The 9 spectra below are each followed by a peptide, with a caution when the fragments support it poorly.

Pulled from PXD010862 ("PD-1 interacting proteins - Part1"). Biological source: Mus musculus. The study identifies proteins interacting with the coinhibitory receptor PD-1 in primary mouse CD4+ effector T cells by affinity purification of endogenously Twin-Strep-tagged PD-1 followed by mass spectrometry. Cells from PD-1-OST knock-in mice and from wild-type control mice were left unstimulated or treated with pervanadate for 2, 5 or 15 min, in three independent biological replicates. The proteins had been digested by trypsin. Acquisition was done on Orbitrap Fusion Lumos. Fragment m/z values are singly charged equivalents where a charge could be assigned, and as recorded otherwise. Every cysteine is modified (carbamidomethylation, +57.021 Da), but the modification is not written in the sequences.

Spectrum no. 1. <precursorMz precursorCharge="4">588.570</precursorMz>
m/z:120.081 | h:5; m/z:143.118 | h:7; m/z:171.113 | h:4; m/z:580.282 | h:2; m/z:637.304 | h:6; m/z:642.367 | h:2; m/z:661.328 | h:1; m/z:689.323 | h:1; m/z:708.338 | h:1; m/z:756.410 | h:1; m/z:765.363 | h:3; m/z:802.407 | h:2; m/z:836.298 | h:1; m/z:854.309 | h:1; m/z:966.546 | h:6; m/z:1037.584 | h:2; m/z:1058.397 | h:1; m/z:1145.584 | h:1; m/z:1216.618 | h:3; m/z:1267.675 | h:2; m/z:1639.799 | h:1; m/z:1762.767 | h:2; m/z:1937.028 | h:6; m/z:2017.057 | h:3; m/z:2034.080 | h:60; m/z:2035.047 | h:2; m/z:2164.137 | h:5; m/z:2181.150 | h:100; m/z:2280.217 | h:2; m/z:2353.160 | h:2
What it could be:
* AVFPSIVGRPRHQGVMVGMGQK, 0.60
Identified fragments:
- 120.081: imm F
- 143.118: a2+
- 171.113: b2+
- 1937.028: y18+
- 2017.057: y19-NH3+
- 2034.080: y19+
- 2164.137: y20-NH3+
- 2181.150: y20+
- 2280.217: y21+

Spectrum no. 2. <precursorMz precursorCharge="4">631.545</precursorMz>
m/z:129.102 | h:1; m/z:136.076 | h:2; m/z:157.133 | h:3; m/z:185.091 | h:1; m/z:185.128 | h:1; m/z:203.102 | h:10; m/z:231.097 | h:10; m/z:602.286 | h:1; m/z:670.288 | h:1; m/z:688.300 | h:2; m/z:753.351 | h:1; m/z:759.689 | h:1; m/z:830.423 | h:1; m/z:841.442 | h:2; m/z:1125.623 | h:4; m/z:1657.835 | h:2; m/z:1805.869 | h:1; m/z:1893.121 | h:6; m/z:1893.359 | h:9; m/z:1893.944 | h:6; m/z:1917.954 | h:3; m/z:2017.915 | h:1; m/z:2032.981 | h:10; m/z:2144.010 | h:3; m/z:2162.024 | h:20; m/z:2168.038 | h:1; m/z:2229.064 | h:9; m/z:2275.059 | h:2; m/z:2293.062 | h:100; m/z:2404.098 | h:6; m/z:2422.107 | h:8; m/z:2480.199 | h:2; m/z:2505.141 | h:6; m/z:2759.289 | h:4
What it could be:
* TEMEDLM(ox)SSKDDVGKSVHELEK, 0.75
* TEM(ox)EDLMSSKDDVGKSVHELEK, 0.15
Protein: Myosin-9 (Myh9, Q8VDD5)
Identified fragments under the best match:
- 129.102: y1-H2O+
- 203.102: a2+
- 231.097: b2+
- 841.442: y7+
- 1125.623: y10+
- 1657.835: y15+
- 1917.954: y17+
- 2032.981: y18+
- 2144.010: y19-H2O+
- 2162.024: y19+
- 2229.064: y20-CH4SO+
- 2275.059: y20-H2O+
- 2293.062: y20+
- 2404.098: y21-H2O+
- 2422.107: y21+

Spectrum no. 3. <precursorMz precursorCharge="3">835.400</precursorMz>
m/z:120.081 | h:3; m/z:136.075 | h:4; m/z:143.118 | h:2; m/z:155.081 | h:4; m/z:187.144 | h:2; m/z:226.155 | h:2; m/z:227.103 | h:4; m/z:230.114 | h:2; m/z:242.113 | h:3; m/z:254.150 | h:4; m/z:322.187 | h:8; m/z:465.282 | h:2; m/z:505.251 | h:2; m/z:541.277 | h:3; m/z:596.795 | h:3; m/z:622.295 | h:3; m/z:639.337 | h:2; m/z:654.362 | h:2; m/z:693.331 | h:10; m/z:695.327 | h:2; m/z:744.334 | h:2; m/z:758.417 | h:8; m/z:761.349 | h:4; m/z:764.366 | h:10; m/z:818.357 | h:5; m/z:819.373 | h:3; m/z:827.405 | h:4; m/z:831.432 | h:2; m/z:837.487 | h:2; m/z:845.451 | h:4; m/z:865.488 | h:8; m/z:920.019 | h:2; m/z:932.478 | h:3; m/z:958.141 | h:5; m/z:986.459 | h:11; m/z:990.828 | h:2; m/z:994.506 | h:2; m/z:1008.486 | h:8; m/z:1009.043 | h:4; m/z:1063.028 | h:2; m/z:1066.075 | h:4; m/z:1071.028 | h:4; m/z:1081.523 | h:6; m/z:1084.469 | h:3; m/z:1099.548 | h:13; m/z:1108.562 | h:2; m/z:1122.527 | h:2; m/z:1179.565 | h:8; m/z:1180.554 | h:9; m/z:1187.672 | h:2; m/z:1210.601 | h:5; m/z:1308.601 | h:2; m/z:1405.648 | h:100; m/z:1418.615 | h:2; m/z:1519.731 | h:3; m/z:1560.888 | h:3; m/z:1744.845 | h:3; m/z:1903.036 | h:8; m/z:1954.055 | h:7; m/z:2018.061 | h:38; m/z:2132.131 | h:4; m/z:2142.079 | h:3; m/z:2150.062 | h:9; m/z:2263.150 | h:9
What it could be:
* TQDTPAFGPALPEGGGPFAANADFR, 0.99
Calculated monoisotopic mass: 2503.1768 Da
Explained intensity: 52%
Protein: Signal-induced proliferation-associated protein 1 (Sipa1, P46062)
Identified fragments:
- 120.081: imm F
- 155.081: int(GP)
- 227.103: int(PE)
- 230.114: b2+
- 322.187: y2+
- 541.277: int(PAFGPA)
- 622.295: y5+
- 693.331: y6+
- 744.334: b7-NH3+
- 761.349: b7+
- 764.366: y7+
- 818.357: b8+
- 986.459: b10+
- 1008.486: y9+
- 1081.523: b11-H2O+
- 1099.548: b11+
- 1122.527: y11+
- 1179.565: y12+
- 1308.601: y13+
- 1405.648: y14+
- 2142.079: y22-H2O+

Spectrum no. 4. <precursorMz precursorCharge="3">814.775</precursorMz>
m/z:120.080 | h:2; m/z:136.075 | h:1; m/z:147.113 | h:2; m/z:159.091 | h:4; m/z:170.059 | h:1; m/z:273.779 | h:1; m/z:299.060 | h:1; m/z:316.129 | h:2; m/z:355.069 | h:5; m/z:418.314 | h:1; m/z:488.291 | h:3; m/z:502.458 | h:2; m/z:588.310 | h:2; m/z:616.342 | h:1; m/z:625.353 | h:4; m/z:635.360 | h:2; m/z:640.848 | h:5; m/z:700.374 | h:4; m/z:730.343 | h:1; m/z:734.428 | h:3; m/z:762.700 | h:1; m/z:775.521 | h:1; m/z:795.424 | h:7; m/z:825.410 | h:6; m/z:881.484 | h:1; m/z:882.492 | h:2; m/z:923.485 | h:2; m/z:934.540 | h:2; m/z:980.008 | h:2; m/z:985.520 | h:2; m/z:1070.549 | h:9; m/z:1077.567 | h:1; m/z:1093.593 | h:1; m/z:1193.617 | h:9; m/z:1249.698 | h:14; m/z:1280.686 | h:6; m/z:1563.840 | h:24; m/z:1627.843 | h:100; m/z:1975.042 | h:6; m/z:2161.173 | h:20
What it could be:
* VGKGEPDAAPLSAPAFSLVFPMLK, 0.90
Calculated monoisotopic mass: 2441.3029 Da
Explained intensity: 22%
Protein: Stalled ribosome sensor GCN1 (Gcn1, E9PVA8)
Identified fragments:
- 120.080: imm F
- 147.113: y1+
- 488.291: y4+
- 588.310: b13-H2O++
- 616.342: y11-H2O++
- 625.353: y11++
- 635.360: y5+
- 734.428: y6+
- 825.410: b9+
- 934.540: y8+
- 1070.549: y21-H2O++
- 1193.617: b13+
- 1249.698: y11+

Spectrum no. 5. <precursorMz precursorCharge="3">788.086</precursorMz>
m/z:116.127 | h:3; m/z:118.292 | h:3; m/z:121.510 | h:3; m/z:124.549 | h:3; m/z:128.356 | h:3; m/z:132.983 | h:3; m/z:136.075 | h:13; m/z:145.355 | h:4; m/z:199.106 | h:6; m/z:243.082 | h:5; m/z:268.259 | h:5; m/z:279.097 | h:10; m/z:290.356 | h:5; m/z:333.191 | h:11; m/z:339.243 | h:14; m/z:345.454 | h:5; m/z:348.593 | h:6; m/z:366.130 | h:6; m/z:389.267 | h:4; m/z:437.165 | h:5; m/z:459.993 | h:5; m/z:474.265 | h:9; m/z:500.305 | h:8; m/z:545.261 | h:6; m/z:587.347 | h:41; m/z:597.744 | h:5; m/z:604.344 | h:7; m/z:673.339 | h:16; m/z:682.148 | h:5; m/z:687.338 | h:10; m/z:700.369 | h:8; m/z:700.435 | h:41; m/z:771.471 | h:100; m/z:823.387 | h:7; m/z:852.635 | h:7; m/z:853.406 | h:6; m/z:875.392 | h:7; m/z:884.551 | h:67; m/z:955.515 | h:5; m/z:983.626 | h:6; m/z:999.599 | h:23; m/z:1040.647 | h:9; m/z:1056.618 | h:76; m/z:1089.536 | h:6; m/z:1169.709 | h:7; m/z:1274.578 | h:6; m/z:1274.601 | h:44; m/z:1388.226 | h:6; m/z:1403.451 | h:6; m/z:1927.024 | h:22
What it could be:
* DKFLPGDSFLNEDLNQLIKR, 0.60
Identified fragments:
- 500.305: y8++
- 771.471: y6+
- 853.406: b15++
- 884.551: y7+
- 999.599: y8+

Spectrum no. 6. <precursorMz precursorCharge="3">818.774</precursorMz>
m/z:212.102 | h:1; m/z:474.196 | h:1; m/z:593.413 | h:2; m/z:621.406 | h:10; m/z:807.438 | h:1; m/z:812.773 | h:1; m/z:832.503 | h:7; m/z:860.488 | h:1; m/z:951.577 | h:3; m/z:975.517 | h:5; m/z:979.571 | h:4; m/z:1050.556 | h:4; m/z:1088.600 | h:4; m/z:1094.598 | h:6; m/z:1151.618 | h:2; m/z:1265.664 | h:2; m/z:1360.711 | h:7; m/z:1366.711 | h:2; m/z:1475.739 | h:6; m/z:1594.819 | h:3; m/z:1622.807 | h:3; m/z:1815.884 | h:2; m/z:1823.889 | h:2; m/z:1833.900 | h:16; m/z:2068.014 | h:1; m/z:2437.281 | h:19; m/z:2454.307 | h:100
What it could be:
* DYQALMNVKLALDVEIATYRK, 0.60
Identified fragments:
- 812.773: precursor-H2O+++
- 1088.600: y19++
- 1360.711: b12+
- 1475.739: b13+

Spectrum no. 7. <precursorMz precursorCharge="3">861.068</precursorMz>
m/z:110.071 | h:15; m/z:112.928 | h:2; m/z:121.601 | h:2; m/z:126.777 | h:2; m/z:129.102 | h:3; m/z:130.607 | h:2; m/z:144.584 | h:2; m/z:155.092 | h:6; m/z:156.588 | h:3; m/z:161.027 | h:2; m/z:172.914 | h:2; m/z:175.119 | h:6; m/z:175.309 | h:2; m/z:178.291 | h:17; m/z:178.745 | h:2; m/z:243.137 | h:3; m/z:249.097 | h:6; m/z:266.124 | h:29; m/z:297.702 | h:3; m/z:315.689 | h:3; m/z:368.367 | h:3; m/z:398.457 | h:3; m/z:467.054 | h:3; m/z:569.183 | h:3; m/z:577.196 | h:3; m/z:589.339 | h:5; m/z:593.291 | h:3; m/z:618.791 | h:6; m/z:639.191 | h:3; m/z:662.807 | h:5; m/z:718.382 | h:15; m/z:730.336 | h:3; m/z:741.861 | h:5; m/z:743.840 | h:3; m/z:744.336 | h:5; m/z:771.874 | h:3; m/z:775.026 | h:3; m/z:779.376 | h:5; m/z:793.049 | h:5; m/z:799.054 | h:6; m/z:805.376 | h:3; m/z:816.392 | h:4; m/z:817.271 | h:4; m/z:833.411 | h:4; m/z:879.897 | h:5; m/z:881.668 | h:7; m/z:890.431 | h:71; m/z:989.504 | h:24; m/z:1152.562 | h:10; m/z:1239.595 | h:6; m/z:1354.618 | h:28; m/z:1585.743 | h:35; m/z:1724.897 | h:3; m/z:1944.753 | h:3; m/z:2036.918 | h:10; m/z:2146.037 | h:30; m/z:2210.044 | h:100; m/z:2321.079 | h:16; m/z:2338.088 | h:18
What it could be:
* HQGVM(ox)VGM(ox)GQK(ac)DSYVGDEAQSKR, 0.55
* (ac)-HQGVM(ox)VGM(ox)GQKDSYVGDEAQSKR, 0.35
Identified fragments under the best match:
- 110.071: imm H
- 175.119: y1+
- 249.097: b2-NH3+
- 266.124: b2+
- 589.339: y5+
- 718.382: y6+
- 833.411: y7+
- 890.431: y8+
- 989.504: y9+
- 1152.562: y10+
- 1239.595: y11+
- 1354.618: y12+

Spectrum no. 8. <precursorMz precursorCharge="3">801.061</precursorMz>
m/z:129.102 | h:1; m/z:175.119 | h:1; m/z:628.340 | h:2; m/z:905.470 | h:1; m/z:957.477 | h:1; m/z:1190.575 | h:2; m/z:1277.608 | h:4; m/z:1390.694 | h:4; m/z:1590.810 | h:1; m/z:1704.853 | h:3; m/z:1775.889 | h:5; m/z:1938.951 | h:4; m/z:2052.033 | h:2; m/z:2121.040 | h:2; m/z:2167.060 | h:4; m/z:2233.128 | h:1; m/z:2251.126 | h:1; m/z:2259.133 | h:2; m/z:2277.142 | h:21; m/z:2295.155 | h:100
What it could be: unknown

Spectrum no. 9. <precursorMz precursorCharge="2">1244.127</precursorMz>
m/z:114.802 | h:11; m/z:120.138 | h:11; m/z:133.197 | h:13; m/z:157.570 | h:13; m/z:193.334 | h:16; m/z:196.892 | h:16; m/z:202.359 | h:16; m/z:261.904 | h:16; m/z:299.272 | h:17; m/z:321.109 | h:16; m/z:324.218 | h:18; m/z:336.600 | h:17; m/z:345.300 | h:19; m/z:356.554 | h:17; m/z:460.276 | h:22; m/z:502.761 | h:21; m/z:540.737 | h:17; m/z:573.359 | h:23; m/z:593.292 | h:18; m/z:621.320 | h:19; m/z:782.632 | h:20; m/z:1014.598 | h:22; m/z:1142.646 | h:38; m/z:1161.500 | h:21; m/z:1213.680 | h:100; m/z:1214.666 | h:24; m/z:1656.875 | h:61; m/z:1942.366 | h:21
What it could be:
* LEGDSTDLSDQIAELQAQIAELK, 0.90
Calculated monoisotopic mass: 2486.2388 Da
Explained intensity: 41%
Protein: Myosin-9 (Myh9, Q8VDD5)
Identified fragments:
- 460.276: y4+
- 573.359: y5+
- 1142.646: y10+
- 1161.500: b11+
- 1213.680: y11+
- 1656.875: y15+